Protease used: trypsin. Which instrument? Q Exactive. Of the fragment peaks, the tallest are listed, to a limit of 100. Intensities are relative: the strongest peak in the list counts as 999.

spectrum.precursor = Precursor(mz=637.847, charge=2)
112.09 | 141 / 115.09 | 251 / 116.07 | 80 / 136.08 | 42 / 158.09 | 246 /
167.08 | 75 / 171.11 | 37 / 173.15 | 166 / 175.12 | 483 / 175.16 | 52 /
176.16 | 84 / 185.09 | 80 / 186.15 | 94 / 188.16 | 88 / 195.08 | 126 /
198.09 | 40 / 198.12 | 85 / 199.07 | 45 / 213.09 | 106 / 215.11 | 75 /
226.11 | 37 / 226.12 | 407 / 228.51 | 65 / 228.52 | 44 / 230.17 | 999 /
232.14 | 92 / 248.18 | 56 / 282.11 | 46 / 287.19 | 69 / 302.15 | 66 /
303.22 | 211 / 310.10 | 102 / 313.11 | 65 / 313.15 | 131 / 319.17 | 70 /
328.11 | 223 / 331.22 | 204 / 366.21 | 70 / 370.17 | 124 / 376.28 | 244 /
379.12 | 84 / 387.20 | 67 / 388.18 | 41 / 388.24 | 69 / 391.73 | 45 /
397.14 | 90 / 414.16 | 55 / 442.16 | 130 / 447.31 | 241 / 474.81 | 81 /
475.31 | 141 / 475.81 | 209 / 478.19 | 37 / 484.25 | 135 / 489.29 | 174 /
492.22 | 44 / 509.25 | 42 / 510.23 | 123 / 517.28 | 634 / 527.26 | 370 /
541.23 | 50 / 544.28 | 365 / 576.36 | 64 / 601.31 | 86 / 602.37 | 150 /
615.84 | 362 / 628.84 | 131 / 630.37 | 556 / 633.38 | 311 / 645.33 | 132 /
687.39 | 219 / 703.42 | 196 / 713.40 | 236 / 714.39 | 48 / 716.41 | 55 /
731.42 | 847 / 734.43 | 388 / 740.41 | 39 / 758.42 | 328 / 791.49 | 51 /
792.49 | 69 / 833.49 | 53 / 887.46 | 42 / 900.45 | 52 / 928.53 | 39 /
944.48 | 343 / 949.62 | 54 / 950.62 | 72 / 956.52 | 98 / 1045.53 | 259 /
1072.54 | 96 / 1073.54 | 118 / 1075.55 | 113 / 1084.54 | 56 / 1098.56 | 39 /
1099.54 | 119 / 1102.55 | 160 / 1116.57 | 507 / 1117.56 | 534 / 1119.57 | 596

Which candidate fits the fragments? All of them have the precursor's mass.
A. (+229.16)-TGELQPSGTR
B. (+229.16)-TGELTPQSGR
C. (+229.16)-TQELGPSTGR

The peptide is (+229.16)-TGELTPQSGR (B).

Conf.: 99%
Peak assignments: y1 at 175.12 | y2 at 232.14 | y3 at 319.17 | y5 at 544.28 | y6 at 645.33 | y7 at 758.42 | y8 at 887.46 | y9 at 944.48 | b1 at 331.22 | b2 at 388.24 | b3 at 517.28 | b4 at 630.37 | b5 at 731.42 | b7 at 956.52 | y1-NH3 at 158.09 | y2-NH3 at 215.11 | y3-NH3 at 302.15 | y5-NH3 at 527.26 | y7-H2O at 740.41 | b5-H2O at 713.40 | a1 at 303.22 | a3 at 489.29 | a4 at 602.37 | a5 at 703.42 | a7 at 928.53 | parent-H2O++ at 628.84 | internal PQS at 313.15 | internal PQSG at 370.17 | R-NH3 immonium at 112.09 | intact tag at 230.17